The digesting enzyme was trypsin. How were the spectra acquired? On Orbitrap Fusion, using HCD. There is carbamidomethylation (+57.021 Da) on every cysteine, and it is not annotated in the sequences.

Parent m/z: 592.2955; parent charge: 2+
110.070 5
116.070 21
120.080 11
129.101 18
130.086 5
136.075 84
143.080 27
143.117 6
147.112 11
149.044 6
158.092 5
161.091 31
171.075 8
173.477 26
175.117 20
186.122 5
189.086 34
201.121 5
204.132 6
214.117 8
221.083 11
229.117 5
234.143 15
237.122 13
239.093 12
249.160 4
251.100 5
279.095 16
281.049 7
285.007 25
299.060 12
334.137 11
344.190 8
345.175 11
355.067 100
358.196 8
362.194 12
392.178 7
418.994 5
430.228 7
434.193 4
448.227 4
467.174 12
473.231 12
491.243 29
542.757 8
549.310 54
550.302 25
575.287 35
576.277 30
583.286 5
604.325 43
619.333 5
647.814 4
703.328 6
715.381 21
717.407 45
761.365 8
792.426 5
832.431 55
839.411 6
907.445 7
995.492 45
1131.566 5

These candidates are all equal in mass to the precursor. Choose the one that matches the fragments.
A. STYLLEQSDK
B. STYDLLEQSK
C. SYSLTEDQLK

Candidate B: STYDLLEQSK. Matched b and y ion counts: 4 for A, 9 for B and 2 for C.

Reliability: 0.99
Fragment matches: y1-H2O at 129.101, y1-NH3 at 130.086, imm. Y at 136.075, y1 at 147.112, a2 at 161.091, b2-H2O at 171.075, b2 at 189.086, internal-DL-CO at 201.121, internal-DL at 229.117, y2 at 234.143, internal-YD-CO at 251.100, internal-YD at 279.095, b3-H2O at 334.137, y3-H2O at 344.190, y3-NH3 at 345.175, internal-YDL at 392.178, b4 at 467.174, y4-H2O at 473.231, y4 at 491.243, precursor-H2O++ at 583.286, y5 at 604.325, y6 at 717.407, y7 at 832.431, y8 at 995.492